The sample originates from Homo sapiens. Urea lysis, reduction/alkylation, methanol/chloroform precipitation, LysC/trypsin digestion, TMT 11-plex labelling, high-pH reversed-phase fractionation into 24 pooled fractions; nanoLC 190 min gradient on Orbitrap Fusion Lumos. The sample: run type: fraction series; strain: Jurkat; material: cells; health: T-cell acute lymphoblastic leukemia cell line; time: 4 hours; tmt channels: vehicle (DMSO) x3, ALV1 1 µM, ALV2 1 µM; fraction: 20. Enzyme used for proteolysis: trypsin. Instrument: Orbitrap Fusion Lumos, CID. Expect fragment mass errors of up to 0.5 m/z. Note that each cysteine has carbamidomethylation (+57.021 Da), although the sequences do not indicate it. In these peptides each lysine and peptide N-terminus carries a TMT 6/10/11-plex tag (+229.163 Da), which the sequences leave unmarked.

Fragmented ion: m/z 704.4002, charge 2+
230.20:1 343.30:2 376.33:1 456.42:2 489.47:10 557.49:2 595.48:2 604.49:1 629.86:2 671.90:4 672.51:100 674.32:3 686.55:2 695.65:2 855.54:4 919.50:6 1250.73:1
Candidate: GM(ox)QLEDLK - 90%
Modified residues: oxidation on M2; Calculated monoisotopic mass: 1406.7845 Da; Precursor error: +1.0 ppm; Matched intensity: 13%; Backbone bonds with an ion: 3 of 7; Source protein: NF-kappa-B essential modulator (IKBKG, Q9Y6K9); Taxon: Homo sapiens; Observed mass: 1406.786 Da; Residues the ladder does not order: G1-E5
Fragment assignments: 376.33 -> y1 +K, 489.47 -> y2 +L, 604.49 -> y3 +D, 919.50 -> b6